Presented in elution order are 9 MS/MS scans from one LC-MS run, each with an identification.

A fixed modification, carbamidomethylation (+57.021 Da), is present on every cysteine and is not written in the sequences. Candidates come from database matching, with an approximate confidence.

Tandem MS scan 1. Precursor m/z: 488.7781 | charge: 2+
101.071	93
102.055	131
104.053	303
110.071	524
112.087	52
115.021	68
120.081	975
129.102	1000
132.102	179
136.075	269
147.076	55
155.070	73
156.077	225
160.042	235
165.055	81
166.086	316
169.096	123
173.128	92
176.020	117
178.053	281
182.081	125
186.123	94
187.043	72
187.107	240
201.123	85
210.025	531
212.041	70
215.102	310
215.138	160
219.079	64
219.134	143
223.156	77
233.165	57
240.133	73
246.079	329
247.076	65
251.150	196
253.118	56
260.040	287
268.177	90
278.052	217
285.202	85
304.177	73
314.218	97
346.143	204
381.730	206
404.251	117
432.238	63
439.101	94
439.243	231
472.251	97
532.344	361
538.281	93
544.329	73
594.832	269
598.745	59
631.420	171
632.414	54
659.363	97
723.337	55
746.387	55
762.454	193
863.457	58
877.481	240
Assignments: 132.102 [y1 +L] | 219.134 [y2 +S] | 404.251 [y4 +GK] | 532.344 [y5 +K] | 762.454 [y7 +MV] | 381.730 [y7 2+] | 877.481 [y8 +D] | 439.243 [y8 2+] | 215.102 [b2 +VD] | 346.143 [b3 +M] | 201.123 [y2-H2O] | 187.107 [a2] | 314.218 [int KGK] | 104.053 [M immonium]
Potential peptides:
* VDMVKGKSL 99%
Error: -0.7 ppm
From protein: D-3-phosphoglycerate dehydrogenase (PHGDH, O43175)
Protein positions: 304-312

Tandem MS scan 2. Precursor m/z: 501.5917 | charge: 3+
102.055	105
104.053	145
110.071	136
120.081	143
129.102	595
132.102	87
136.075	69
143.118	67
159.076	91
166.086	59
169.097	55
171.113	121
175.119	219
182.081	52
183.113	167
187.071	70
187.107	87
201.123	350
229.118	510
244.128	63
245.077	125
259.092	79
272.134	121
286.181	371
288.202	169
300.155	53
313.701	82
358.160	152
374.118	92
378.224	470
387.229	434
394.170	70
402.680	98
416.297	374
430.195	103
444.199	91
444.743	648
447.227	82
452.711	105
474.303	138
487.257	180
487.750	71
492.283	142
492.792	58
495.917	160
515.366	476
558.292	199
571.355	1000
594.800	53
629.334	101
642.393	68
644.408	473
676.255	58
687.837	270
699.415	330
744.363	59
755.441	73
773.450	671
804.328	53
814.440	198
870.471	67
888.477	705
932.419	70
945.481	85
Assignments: 132.102 [y1 +L] | 474.303 [y4 +SRV] | 571.355 [y5 +P] | 286.181 [y5 2+] | 642.393 [y6 +A] | 699.415 [y7 +G] | 814.440 [y8 +D] | 945.481 [y9 +M] | 594.800 [y11 2+ +DK] | 687.837 [y13 2+ +GE] | 430.195 [b4] | 558.292 [b5 +K] | 402.680 [b7 2+ +MD] | 932.419 [b9 +GA] | 169.097 [b2-NH3] | 394.170 [b7-NH3 2+] | 495.917 [parent-NH3 3+] | 102.055 [E immonium] | 104.053 [M immonium]
Potential peptides:
* KGEDKMDGAPSRVL 99%
Error: -1.7 ppm
From protein: Polypyrimidine tract-binding protein 2 (PTBP2, Q9UKA9)
Protein positions: 48-61

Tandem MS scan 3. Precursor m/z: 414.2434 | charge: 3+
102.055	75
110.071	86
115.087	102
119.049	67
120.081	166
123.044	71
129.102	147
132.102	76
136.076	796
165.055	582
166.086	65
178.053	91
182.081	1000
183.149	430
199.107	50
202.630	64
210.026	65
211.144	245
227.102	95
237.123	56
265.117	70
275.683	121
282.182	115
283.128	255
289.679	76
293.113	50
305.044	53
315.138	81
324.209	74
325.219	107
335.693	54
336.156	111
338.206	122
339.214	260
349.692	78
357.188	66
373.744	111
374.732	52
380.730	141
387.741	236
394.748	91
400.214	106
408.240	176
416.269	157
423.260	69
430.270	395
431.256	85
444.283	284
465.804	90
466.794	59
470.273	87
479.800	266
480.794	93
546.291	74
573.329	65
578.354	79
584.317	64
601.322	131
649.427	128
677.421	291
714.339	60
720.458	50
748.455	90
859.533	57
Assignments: 182.081 [y1 +Y] | 283.128 [y2 +T] | 578.354 [b5] | 289.679 [b5 2+] | 677.421 [b6 +V] | 339.214 [b6 2+] | 387.741 [b7 2+ +P] | 444.283 [b8 2+ +L] | 479.800 [b9 2+ +A] | 265.117 [y2-H2O] | 336.156 [y3-H2O] | 546.291 [y5-H2O] | 202.630 [b3-H2O 2+] | 649.427 [a6] | 408.240 [parent-H2O 3+] | 183.149 [int PL-CO] | 211.144 [int PL] | 282.182 [int PLA] | 110.071 [H immonium] | 136.076 [Y immonium]
Potential peptides:
* RKHGVVPLATY 99%
Error: -0.3 ppm
From protein: Large ribosomal subunit protein eL21 (RPL21, P46778)
Protein positions: 20-30

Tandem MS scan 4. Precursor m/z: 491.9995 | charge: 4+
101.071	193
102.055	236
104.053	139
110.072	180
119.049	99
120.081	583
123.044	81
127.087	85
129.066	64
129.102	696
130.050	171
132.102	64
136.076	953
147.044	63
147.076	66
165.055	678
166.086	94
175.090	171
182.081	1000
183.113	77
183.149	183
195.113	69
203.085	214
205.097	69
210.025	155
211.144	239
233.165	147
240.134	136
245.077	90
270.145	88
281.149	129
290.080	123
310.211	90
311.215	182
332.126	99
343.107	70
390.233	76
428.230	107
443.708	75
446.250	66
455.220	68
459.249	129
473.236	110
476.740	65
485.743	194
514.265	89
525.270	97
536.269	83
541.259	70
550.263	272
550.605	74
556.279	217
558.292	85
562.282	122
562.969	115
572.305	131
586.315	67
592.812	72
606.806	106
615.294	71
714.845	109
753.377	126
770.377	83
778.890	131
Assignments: 182.081 [y1 +Y] | 281.149 [y2 +V] | 753.377 [y6] | 428.230 [b8 2+] | 485.743 [b9 2+ +D] | 550.263 [b10 2+ +E] | 606.806 [b11 2+ +L] | 714.845 [b13 2+ +SE] | 778.890 [b14 2+ +K] | 562.282 [b15 3+ +Q] | 476.740 [b9-H2O 2+] | 541.259 [b10-H2O 2+] | 770.377 [b14-NH3 2+] | 473.236 [int SEKQ] | 101.071 [Q immonium] | 102.055 [E immonium] | 104.053 [M immonium] | 136.076 [Y immonium]
Potential peptides:
* KPNNKAMADELSEKQVY 99%
Error: +0.8 ppm
From protein: Caveolin-1 (CAV1, Q03135)
Protein positions: 26-42

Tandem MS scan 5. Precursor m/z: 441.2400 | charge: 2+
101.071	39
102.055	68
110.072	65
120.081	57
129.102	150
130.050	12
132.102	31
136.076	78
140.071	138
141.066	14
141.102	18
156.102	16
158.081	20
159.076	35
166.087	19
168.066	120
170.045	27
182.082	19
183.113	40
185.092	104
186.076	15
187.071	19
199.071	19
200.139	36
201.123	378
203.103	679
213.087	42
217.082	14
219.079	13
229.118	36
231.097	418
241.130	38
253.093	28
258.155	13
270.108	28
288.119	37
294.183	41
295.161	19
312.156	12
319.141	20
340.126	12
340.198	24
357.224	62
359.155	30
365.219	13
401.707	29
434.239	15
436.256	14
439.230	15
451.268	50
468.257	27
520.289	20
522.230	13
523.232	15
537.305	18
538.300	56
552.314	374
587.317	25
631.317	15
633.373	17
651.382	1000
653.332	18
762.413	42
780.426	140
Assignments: 132.102 [y1 +L] | 451.268 [y3 +RY] | 552.314 [y4 +T] | 651.382 [y5 +V] | 780.426 [y6 +E] | 231.097 [b2 +TE] | 587.317 [b5 +VTR] | 434.239 [y3-NH3] | 633.373 [y5-H2O] | 762.413 [y6-H2O] | 213.087 [b2-H2O] | 312.156 [b3-H2O] | 203.103 [a2] | 183.113 [int VT-H2O] | 201.123 [int VT] | 229.118 [int EV] | 258.155 [int TR] | 357.224 [int VTR] | 520.289 [int VTRY] | 102.055 [E immonium] | 136.076 [Y immonium]
Potential peptides:
* TEVTRYL 99%
Error: +0.0 ppm

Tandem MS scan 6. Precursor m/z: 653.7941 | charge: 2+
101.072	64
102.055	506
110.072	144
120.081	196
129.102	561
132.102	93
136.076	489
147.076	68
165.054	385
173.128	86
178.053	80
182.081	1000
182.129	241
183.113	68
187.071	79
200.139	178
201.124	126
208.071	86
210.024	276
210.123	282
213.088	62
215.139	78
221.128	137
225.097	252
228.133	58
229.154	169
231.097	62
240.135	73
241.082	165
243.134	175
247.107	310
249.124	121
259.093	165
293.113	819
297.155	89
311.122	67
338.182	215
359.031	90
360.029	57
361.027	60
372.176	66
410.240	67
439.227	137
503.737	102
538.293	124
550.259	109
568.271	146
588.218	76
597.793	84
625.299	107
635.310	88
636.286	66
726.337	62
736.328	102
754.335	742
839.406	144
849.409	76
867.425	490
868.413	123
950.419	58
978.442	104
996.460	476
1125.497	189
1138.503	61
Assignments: 182.081 [y1 +Y] | 311.122 [y2 +E] | 225.097 [b2 +SH] | 338.182 [b3 +L] | 439.227 [b4 +T] | 568.271 [b5 +E] | 625.299 [b6 +G] | 754.335 [b7 +E] | 867.425 [b8 +L] | 996.460 [b9 +E] | 1125.497 [b10 +E] | 293.113 [y2-H2O] | 550.259 [b5-H2O] | 736.328 [b7-H2O] | 849.409 [b8-H2O] | 978.442 [b9-H2O] | 726.337 [a7] | 187.071 [int EG] | 213.088 [int TE-H2O] | 215.139 [int LT] | 231.097 [int TE] | 241.082 [int EE-H2O] | 243.134 [int EL] | 259.093 [int EE] | 372.176 [int ELE] | 102.055 [E immonium] | 110.072 [H immonium] | 136.076 [Y immonium]
Potential peptides:
* SHLTEGELEEY 99%
Error: +0.9 ppm
From protein: Gamma-adducin (ADD3, Q9UEY8)
Protein positions: 555-565

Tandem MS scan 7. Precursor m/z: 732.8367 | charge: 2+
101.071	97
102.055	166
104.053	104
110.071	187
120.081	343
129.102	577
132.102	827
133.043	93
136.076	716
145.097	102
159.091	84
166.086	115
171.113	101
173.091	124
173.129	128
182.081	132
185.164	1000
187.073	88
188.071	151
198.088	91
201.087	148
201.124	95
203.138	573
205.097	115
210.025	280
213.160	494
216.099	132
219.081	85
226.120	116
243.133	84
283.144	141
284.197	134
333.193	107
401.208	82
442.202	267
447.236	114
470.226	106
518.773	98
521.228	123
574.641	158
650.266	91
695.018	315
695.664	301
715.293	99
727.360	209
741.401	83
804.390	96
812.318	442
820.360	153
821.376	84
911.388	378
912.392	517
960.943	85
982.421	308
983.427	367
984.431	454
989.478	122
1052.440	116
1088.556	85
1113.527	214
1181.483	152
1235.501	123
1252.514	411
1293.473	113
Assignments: 205.097 [y1 +W] | 333.193 [y2 +K] | 447.236 [y3 +N] | 1052.440 [y8] | 1181.483 [y9 +E] | 1252.514 [y10 +A] | 213.160 [b2 +LV] | 284.197 [b3 +A] | 1235.501 [y10-NH3] | 185.164 [a2] | 102.055 [E immonium] | 104.053 [M immonium] | 159.091 [W immonium]
Potential peptides:
* LVAETEEDMNKW 99%
Error: -1.0 ppm
From protein: GRB2-associated-binding protein 2 (GAB2, Q9UQC2)
Protein positions: 97-108

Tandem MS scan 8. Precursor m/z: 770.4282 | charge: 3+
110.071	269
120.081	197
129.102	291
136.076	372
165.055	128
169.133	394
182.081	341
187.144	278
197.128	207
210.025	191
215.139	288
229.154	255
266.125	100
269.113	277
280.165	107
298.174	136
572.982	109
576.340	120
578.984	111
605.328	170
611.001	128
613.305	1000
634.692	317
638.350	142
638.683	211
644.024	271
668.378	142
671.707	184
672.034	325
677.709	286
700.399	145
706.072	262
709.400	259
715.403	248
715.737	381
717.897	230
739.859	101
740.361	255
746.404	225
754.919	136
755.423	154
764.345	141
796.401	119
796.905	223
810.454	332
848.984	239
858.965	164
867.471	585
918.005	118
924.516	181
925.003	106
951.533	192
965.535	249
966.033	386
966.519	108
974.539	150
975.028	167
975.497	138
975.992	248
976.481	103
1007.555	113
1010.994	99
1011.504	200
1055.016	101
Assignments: 576.340 [y5] | 848.984 [y15 2+] | 613.305 [b6] | 717.897 [b13 2+] | 746.404 [b14 2+ +G] | 810.454 [b15 2+ +K] | 867.471 [b16 2+ +N] | 965.535 [b18 2+ +PV] | 858.965 [b16-NH3 2+] | 1007.555 [b19-NH3 2+] | 280.165 [int PVT-H2O] | 298.174 [int PVT] | 120.081 [F immonium] | 966.033 [b18 2+ M+1]
Potential peptides:
* GRVGQDPVLRQVEGKNPVTIF 90%
Error: -1.0 ppm
From protein: Single-stranded DNA-binding protein, mitochondrial (SSBP1, Q04837)
Protein positions: 37-57

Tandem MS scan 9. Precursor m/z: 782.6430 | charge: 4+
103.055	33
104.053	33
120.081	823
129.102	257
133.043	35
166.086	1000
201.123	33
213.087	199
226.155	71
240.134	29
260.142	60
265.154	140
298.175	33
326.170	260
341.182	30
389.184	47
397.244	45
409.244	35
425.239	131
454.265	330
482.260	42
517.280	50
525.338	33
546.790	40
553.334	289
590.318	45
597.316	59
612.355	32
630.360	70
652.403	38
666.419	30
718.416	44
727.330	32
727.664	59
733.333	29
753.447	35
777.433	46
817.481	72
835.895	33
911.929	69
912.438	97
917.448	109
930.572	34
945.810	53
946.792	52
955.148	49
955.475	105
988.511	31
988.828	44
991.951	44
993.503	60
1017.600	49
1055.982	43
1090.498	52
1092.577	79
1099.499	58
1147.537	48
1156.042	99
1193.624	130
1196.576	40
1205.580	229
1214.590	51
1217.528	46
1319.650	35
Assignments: 166.086 [y1 +F] | 265.154 [y2 +V] | 590.318 [y5 +PDI] | 718.416 [y6 +K] | 817.481 [y7 +V] | 409.244 [y7 2+] | 930.572 [y8 +L] | 1017.600 [y9 +S] | 260.142 [b2 +MK] | 389.184 [b3 +E] | 517.280 [b4 +K] | 630.360 [b5 +I] | 777.433 [b6 +F] | 993.503 [b8 +SE] | 1092.577 [b9 +V] | 546.790 [b9 2+] | 1193.624 [b10 +T] | 597.316 [b10 2+] | 911.929 [b15 2+] | 991.951 [b16 2+ +C] | 1055.982 [b17 2+ +Q] | 1099.499 [b18 2+ +S] | 733.333 [b18 3+] | 1156.042 [b19 2+ +L] | 1205.580 [b20 2+ +V] | 917.448 [b23 3+ +KPD] | 955.148 [b24 3+ +I] | 612.355 [b5-H2O] | 1090.498 [b18-H2O 2+] | 1147.537 [b19-NH3 2+] | 1196.576 [b20-H2O 2+] | 201.123 [int VT] | 213.087 [int PD] | 226.155 [int PK] | 298.175 [int VTP] | 326.170 [int PDI] | 341.182 [int KPD] | 425.239 [int PDIV] | 454.265 [int KPDI] | 104.053 [M immonium] | 120.081 [F immonium] | 133.043 [C(cam) immonium] | 912.438 [b15 2+ M+1] | 955.475 [b24 3+ M+1]
Potential peptides:
* MKEKIFSEVTPKCEDCQSLVKPDIVF 98%
Error: -0.3 ppm
From protein: NAD-dependent protein deacetylase sirtuin-2 (SIRT2, Q8IXJ6)
Protein positions: 209-234

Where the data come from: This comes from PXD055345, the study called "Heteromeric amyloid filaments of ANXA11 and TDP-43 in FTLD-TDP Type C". Biological source: Homo sapiens. Sample details: material: prefrontal cortex, sarkosyl-insoluble filament extract; clinical group: FTLD-TDP type C; extract: sarkosyl-insoluble, chymotrypsin digest; fraction: 1. Digest: chymotrypsin. The peptide ions were fragmented by HCD; the mass spectrometer was Q Exactive Plus.